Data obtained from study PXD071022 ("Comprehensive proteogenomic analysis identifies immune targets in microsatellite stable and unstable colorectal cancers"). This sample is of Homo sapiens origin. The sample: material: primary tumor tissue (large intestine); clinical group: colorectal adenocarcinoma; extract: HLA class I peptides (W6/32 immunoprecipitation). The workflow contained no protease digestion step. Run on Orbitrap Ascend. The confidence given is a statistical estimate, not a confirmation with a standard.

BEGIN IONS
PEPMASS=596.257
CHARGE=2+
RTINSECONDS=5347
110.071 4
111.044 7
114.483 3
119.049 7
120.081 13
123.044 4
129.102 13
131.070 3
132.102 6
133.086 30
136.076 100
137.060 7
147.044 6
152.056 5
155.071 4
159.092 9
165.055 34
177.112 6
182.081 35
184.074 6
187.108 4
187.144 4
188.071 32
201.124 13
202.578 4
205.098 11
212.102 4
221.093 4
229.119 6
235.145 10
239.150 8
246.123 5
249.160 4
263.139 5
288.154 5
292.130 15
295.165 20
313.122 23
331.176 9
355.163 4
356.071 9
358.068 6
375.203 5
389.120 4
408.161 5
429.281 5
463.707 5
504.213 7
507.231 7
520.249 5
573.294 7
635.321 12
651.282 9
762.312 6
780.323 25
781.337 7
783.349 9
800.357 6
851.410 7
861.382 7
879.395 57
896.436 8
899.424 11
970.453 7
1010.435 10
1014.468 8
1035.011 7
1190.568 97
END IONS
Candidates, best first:
* DEKFMEVMY, high, 99%
Modified residues: none; Calculated mass: 1190.4988 Da; Cleavages seen: 4 of 8; From protein: Endothelin-converting enzyme 1 (ECE1, P42892); Location: 414-422
Ion assignments: y1 182.081, y2 313.122, b5 651.282, b6 780.323, b7 879.395, b8 1010.435, b3-H2O 355.163, b6-H2O 762.312, b7-H2O 861.382, int(FME) 408.161, int(FMEV) 507.231, imm. F 120.081, imm. Y 136.076